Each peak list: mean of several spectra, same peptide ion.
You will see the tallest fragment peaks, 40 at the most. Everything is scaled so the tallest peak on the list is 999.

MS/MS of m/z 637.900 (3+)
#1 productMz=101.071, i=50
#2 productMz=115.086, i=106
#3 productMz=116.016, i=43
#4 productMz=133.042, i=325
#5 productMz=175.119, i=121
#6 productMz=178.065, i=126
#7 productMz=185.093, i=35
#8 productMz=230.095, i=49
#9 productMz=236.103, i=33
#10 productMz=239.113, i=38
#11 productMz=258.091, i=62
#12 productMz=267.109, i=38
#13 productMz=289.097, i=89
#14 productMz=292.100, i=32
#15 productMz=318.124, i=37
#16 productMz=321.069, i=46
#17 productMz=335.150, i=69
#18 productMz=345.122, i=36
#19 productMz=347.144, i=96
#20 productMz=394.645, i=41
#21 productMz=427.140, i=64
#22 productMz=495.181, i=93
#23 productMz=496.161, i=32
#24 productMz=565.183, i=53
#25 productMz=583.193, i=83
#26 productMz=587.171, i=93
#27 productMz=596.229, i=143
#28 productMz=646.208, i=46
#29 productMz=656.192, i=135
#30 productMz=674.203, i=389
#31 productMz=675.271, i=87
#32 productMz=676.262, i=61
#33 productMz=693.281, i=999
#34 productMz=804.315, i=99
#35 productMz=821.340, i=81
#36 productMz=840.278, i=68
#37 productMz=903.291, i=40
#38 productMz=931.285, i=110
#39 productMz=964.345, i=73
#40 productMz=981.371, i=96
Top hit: MTHC(cam)C(cam)SPGC(cam)QPTC(cam)C(cam)R [99%]
PTMs: carbamidomethylation on C4, carbamidomethylation on C5, carbamidomethylation on C9, carbamidomethylation on C13 and carbamidomethylation on C14
Monoisotopic mass: 1910.6773 Da
Cleavages seen: 7 of 14
Taxon: Homo sapiens
Fragment matches: {"101.071": "Imm-Q", "133.042": "Imm-C(cam)", "175.119": "y1", "185.093": "internal SP", "239.113": "internal TH", "289.097": "internal C(cam)Q", "318.124": "y2-NH3", "321.069": "internal C(cam)C(cam)", "335.150": "y2", "345.122": "internal C(cam)SP", "347.144": "y5 2+", "495.181": "y3", "596.229": "y4", "675.271": "y5-H2O", "693.281": "y5", "804.315": "y6-NH3", "821.340": "y6", "964.345": "y7-NH3", "981.371": "y7"}

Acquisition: Material from Homo sapiens was analysed. Precursor fragmentation: HCD.